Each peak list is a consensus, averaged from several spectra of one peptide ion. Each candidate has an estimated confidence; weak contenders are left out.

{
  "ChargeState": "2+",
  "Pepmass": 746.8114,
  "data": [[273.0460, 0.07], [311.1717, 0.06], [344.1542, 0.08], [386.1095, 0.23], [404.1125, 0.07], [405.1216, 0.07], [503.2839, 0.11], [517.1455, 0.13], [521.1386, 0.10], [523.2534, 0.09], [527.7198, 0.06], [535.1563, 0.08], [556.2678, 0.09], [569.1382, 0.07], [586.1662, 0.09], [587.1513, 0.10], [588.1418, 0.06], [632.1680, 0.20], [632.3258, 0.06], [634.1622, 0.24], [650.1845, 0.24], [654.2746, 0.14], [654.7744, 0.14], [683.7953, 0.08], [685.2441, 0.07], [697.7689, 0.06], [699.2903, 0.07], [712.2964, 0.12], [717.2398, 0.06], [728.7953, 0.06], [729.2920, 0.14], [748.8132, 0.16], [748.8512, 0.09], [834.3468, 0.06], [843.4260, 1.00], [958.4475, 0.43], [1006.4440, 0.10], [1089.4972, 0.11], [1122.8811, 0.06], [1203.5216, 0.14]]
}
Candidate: EC(cam)NMDPNETVQR
Probability correct: 0.99
Molecular formula: C57H93N19O24S2 | Calculated mass: 1491.6082 Da | Backbone bonds with an ion: 6 of 11 | Stretches of unproven order: E1-C2, P6-N7, T9-R12
Ion assignments: b3-H2O at 386.11; b3 at 404.11; y4 at 503.28; b4-H2O at 517.15; internal-C(cam)NMD at 521.14; b4 at 535.16; b5-H2O at 632.17; y5 at 632.33; b5 at 650.18; y7 at 843.43; y8 at 958.45; y9 at 1089.50; y10 at 1203.52

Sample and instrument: The sample was taken from Zea mays. Fragmentation type: CID.